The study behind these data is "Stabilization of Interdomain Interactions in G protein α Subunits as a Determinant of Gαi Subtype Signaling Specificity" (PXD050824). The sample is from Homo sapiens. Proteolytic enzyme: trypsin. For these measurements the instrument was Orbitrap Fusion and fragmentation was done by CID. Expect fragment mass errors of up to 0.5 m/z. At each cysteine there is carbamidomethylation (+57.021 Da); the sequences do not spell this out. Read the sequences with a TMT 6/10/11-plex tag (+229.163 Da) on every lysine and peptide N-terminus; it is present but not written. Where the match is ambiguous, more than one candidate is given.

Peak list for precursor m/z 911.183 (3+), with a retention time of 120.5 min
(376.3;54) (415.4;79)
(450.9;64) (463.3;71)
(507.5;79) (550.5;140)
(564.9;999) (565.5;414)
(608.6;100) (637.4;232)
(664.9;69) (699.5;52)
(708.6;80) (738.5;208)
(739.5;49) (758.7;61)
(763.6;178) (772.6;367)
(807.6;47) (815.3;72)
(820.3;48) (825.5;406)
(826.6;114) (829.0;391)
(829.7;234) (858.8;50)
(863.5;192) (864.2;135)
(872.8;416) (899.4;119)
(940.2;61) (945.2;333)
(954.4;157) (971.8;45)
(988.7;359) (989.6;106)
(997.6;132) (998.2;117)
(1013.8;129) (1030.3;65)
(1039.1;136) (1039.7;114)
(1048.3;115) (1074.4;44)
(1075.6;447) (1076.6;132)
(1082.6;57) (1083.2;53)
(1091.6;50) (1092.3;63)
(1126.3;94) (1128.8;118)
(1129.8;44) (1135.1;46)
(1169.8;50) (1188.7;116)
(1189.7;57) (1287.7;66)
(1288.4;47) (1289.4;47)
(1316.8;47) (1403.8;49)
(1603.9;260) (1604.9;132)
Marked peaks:
ion	m/z
y1 +K	376.3
y2 +S	463.3
y3 +S	550.5
y4 +S	637.4
y5 +T	738.5
y6 +S	825.5
y7 +Y	988.7
y8 +S	1075.6
y9 +L	1188.7
y10 +Q	1316.8
y11 +S	1403.8
y13 +SL	1603.9
b3 +LKE	829.7
b3 2+	415.4
b4 2+ +A	450.9
b5 +L	1013.8
b5 2+	507.5
b6 +N[Deamidated]	1128.8
b6 2+	564.9
b7 2+ +S	608.6
b8 2+ +L	664.9
b9 2+ +S	708.6
b10 2+ +Q	772.6
b11 2+ +L	829.0
b12 2+ +S	872.8
b13 2+ +Y	954.4
b14 2+ +S	997.6
b15 2+ +T	1048.3
b16 2+ +S	1091.6
b17 2+ +S	1135.1
b9-H2O 2+	699.5
b10-H2O 2+	763.6
b12-H2O 2+	863.5
b13-H2O 2+	945.2
b16-H2O 2+	1082.6
b17-H2O 2+	1126.3
b18-H2O 2+	1169.8
y5 isotope	739.5
y6 isotope	826.6
y7 isotope	989.6
y8 isotope	1076.6
b6 isotope	1129.8
y9 isotope	1189.7
y13 isotope	1604.9
Peptide call: LKEALN[Deamidated]SLSQLSYSTSSSK
Match confidence: 98%
PTMs: deamidation on N6 | Taxon: Homo sapiens | Neutral mass: 2730.527 Da | Residues the ladder does not order: L1-E3